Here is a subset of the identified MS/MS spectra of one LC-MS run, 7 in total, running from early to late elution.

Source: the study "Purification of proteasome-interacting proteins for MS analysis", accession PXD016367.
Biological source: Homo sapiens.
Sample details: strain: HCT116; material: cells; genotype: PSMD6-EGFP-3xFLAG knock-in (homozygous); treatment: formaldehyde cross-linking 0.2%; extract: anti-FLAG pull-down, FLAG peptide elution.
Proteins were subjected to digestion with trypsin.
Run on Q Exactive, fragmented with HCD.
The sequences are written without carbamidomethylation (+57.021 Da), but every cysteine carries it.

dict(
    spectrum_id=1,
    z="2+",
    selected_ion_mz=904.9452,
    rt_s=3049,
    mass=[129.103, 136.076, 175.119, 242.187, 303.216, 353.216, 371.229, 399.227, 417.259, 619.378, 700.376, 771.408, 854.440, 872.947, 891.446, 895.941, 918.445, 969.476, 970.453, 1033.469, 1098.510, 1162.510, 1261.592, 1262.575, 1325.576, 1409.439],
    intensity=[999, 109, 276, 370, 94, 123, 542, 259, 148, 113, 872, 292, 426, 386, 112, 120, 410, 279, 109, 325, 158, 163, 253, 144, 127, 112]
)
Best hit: LKEIYEN[+0.9840]M[+15.9949]APGENKR
How sure: secure, 99%
Alternatives: nothing close
Mods: deamidation on N7 and oxidation on M8
Formula: C77H125N21O27S
Cleavages seen: 11 of 14
Organism: Homo sapiens
Precursor neutral mass: 1807.876 Da
Annotated peaks:
* 136.076 = imm(Y)
* 175.119 = y1
* 242.187 = b2
* 303.216 = y2
* 353.216 = b3-18
* 371.229 = b3
* 417.259 = y3
* 700.376 = y6
* 771.408 = y7
* 872.947 = precursor-64^2+
* 891.446 = b7
* 895.941 = precursor-18^2+
* 918.445 = y8
* 969.476 = y9-64
* 1033.469 = y9
* 1162.510 = y10
* 1325.576 = y11

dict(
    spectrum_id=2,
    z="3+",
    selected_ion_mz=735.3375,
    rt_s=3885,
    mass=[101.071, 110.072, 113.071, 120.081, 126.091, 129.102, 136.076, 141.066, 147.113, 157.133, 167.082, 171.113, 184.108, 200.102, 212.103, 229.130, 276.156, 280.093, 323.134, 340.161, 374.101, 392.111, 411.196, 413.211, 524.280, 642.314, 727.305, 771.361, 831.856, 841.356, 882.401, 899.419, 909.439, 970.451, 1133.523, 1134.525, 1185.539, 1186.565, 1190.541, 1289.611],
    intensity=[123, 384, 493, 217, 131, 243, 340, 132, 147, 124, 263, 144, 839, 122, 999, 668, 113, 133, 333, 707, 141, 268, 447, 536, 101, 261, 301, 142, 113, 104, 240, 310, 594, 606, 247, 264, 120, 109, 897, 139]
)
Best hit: [+26.0157]-NAQAIEDM[+15.9949]VGYAQETQHEK
How sure: probable, 90%
Alternatives: nothing close
Mods: an acetaldehyde adduct on the N-terminus and oxidation on M8
Cleavages seen: 15 of 18
Organism: Homo sapiens
Precursor neutral mass: 2202.991 Da
Annotated peaks:
* 101.071 = imm(Q)
* 110.072 = imm(H)
* 113.071 = a1
* 129.102 = y1-18
* 136.076 = imm(Y)
* 141.066 = b1
* 147.113 = y1
* 184.108 = a2
* 200.102 = int. AQ
* 212.103 = b2
* 276.156 = y2
* 323.134 = b3-17
* 340.161 = b3
* 374.101 = int. EDM[+15.9949]-18
* 392.111 = int. EDM[+15.9949]
* 411.196 = b4
* 413.211 = y3
* 524.280 = b5
* 642.314 = y5
* 771.361 = y6
* 831.856 = y14-18^2+
* 882.401 = y7-17
* 899.419 = y7
* 970.451 = y8
* 1133.523 = y9
* 1134.525 = y9 13C
* 1190.541 = y10
* 1289.611 = y11

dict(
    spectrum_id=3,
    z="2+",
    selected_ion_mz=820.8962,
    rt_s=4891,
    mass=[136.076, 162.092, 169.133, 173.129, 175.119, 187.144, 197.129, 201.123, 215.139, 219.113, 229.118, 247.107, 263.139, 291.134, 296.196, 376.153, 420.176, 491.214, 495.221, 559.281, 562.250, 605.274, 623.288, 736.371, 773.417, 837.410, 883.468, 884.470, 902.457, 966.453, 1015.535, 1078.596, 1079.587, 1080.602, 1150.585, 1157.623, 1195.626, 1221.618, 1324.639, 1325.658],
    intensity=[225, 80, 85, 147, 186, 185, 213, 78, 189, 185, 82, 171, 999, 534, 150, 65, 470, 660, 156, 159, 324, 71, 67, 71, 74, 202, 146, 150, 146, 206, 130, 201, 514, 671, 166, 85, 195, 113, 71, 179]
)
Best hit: [+26.0157]-TYEAALETIQNM[+15.9949]SK
How sure: probable, 90%
Alternatives: nothing close
Mods: an acetaldehyde adduct on the N-terminus and oxidation on M12
Cleavages seen: 9 of 13
Organism: Homo sapiens
Precursor neutral mass: 1639.778 Da
Annotated peaks:
* 136.076 = imm(Y)
* 187.144 = int. TI-28
* 197.129 = int. TI-18
* 215.139 = int. TI
* 263.139 = a2
* 291.134 = b2
* 420.176 = b3
* 491.214 = b4
* 495.221 = y4
* 559.281 = y5-64
* 562.250 = b5
* 605.274 = y5-18
* 623.288 = y5
* 736.371 = y6
* 773.417 = y7-64
* 837.410 = y7
* 902.457 = y8-64
* 966.453 = y8
* 1150.585 = y10
* 1157.623 = y11-64
* 1221.618 = y11

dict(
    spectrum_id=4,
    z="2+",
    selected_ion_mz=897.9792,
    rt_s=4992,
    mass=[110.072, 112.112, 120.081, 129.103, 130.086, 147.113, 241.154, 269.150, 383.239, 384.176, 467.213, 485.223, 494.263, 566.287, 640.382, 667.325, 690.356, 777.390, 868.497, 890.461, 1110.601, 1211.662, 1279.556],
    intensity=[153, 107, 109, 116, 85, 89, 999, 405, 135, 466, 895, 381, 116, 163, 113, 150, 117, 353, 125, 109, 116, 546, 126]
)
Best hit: [+26.0157]-ELDTVTLEDIKEHVK
How sure: probable, 90%
Alternatives: nothing close
Mods: an acetaldehyde adduct on the N-terminus
Cleavages seen: 9 of 14
Organism: Homo sapiens
Precursor neutral mass: 1793.944 Da
Annotated peaks:
* 110.072 = imm(H)
* 129.103 = y1-18
* 130.086 = y1-17
* 147.113 = y1
* 241.154 = a2
* 269.150 = b2
* 383.239 = y3
* 384.176 = b3
* 467.213 = b4-18
* 485.223 = b4
* 494.263 = y4-18
* 566.287 = b5-18
* 640.382 = y5
* 667.325 = b6-18
* 868.497 = y7
* 1110.601 = y9
* 1211.662 = y10

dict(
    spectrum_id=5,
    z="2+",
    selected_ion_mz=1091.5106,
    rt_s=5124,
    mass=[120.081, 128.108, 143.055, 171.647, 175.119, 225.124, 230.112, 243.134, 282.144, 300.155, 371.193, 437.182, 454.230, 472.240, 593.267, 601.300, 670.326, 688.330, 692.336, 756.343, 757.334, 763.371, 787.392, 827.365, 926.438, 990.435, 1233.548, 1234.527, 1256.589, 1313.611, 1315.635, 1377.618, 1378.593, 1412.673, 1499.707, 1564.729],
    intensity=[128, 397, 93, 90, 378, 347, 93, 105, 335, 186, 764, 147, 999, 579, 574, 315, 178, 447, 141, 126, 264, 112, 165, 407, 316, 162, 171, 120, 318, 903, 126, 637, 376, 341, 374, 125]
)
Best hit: [+42.0106]-ISGATFSVGSGSVYAYGVM[+15.9949]DR
How sure: probable, 90%
Alternatives: nothing close
Mods: acetylation on the N-terminus and oxidation on M19
Formula: C95H144N24O33S
Cleavages seen: 12 of 20
Organism: Homo sapiens
Precursor neutral mass: 2181.007 Da
Annotated peaks:
* 120.081 = imm(F)
* 128.108 = a1
* 175.119 = y1
* 225.124 = b2-18
* 230.112 = int. GAT
* 243.134 = b2
* 282.144 = b3-18
* 300.155 = b3
* 371.193 = b4
* 437.182 = y3
* 454.230 = b5-18
* 472.240 = b5
* 593.267 = y5
* 601.300 = b6-18
* 688.330 = b7-18
* 692.336 = y6-64
* 756.343 = y6
* 763.371 = y7-64
* 787.392 = b8-18
* 827.365 = y7
* 926.438 = y8-64
* 990.435 = y8
* 1233.548 = y11
* 1256.589 = y12-64
* 1313.611 = y13-64
* 1377.618 = y13
* 1412.673 = y14-64
* 1499.707 = y15-64

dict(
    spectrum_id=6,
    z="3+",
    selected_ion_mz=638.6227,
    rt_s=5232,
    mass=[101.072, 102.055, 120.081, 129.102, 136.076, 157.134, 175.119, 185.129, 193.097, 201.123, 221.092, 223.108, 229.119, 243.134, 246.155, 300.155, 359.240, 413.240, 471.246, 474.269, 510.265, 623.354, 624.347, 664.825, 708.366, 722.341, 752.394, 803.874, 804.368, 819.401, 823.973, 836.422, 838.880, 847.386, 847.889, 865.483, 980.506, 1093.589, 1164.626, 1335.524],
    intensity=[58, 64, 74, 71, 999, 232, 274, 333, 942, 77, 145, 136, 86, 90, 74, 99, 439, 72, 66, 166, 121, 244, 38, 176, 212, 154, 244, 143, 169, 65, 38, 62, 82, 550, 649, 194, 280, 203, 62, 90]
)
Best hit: GYSYDLEVEQAYDLAR, carrying a sodium ion in place of a proton (+21.982 Da) at an undetermined site
How sure: probable, 90%
Alternatives: nothing close
Organism: Homo sapiens
Precursor neutral mass: 1912.846 Da
Annotated peaks:
* 101.072 = imm(Q)
* 102.055 = imm(E)
* 136.076 = imm(Y)
* 157.134 = int. LA-28
* 175.119 = y1
* 185.129 = int. LA
* 193.097 = a2
* 201.123 = int. DL-28
* 221.092 = b2
* 229.119 = int. DL
* 243.134 = int. LE
* 246.155 = y2
* 300.155 = int. DLA
* 359.240 = y3
* 474.269 = y4
* 664.825 = y11^2+
* 708.366 = y6
* 722.341 = y12^2+
* 803.874 = y13^2+
* 819.401 = y7-17
* 836.422 = y7
* 838.880 = y14-17^2+
* 847.386 = y14^2+
* 847.889 = y14^2+ 13C

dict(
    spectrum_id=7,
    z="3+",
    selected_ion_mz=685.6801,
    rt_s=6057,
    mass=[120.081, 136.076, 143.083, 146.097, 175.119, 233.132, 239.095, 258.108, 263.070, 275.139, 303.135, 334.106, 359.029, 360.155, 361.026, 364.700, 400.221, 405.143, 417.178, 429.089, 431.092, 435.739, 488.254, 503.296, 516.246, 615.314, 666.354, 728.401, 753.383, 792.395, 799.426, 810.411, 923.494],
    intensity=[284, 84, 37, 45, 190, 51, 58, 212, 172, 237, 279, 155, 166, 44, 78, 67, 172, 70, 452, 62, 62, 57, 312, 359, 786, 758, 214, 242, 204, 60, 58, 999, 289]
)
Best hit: [+26.0157]-FEGGVVIAADM[+15.9949]LGSYGSLAR
How sure: probable, 90%
Alternatives: nothing close
Mods: an acetaldehyde adduct on the N-terminus and oxidation on M11
Cleavages seen: 13 of 19
Organism: Homo sapiens
Precursor neutral mass: 2054.018 Da
Annotated peaks:
* 120.081 = imm(F)
* 136.076 = imm(Y)
* 143.083 = int. AA
* 146.097 = a1
* 175.119 = y1
* 258.108 = int. AAD
* 263.070 = int. DM[+15.9949]
* 275.139 = a2
* 303.135 = b2
* 334.106 = int. ADM[+15.9949]
* 360.155 = b3
* 405.143 = int. AADM[+15.9949]
* 417.178 = b4
* 488.254 = a5
* 503.296 = y5
* 516.246 = b5
* 615.314 = b6
* 666.354 = y6
* 728.401 = b7
* 753.383 = y7
* 792.395 = y8-18
* 799.426 = b8
* 810.411 = y8
* 923.494 = y9